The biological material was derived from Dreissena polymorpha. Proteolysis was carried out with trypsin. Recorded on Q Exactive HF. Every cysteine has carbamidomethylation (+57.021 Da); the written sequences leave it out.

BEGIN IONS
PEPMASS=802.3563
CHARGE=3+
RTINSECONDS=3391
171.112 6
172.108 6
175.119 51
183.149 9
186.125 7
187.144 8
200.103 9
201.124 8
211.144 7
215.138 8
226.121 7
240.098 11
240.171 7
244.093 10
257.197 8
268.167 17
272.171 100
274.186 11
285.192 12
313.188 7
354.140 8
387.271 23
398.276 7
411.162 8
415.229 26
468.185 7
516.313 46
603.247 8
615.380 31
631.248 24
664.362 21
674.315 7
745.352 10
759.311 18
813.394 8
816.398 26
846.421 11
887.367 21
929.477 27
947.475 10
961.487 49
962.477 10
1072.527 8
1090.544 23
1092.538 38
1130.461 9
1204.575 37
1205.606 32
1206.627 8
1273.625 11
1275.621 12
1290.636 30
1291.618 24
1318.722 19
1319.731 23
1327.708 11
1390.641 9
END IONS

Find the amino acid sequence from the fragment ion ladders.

The precursor at m/z 802.3563 with charge 3+ has a neutral mass of 2404.047 Da.

From a start of water plus a proton (19.018), the y ions read from the C-terminal end:
y1 175.119: +156.101 = R
y2 274.186: +99.067 = V
y3 387.271: +113.085 = L/I
y4 516.313: +129.042 = E
y5 615.380: +99.067 = V
y7 961.487: +346.107 = a gap, perhaps C(+57.02) + W
y8 1090.544: +129.057 = E
y9 1204.575: +114.031 = N
y10 1275.621: +71.046 = A
y11 1390.641: +115.020 = D
From the end of the y ladder to the whole peptide (MH+): 1014.41 = residues not identified by this step

b series | from N-terminus | start H+ (1.007):
b 354.140: +353.133 = residues not identified by this step
b 411.162: +57.022 = G
b 468.185: +57.023 = G
b 631.248: +163.063 = Y
b 759.311: +128.063 = Q
b 887.367: +128.056 = Q
b 1130.461: +243.094 = a gap, perhaps D + Q, or E + N, or G + W

Given the precursor mass, the b ion at 887.367 and the y ion at 1390.641 break bonds that are 128.05 apart: Q

These singly charged ions give only part of the sequence: [353.133 Da]GGYQQQDANE[346.107 Da]VELVR. I and L are not distinguished.

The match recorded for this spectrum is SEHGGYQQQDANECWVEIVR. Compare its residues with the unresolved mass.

- SEH: calculated 353.134, observed 353.133
- C[+57.0215]W: calculated 346.110, observed 346.107
Total: 2404.050 Da calculated, 2404.047 Da from the precursor.

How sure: near certain
Assignments:
- y1, 175.119
- y2, 274.186
- b3, 354.140
- y3, 387.271
- b4, 411.162
- b5, 468.185
- y4, 516.313
- a6, 603.247
- y5, 615.380
- b6, 631.248
- b7, 759.311
- b8, 887.367
- y7, 961.487
- y8-18, 1072.527
- y8, 1090.544
- b10, 1130.461
- y9, 1204.575
- y10, 1275.621
- y11, 1390.641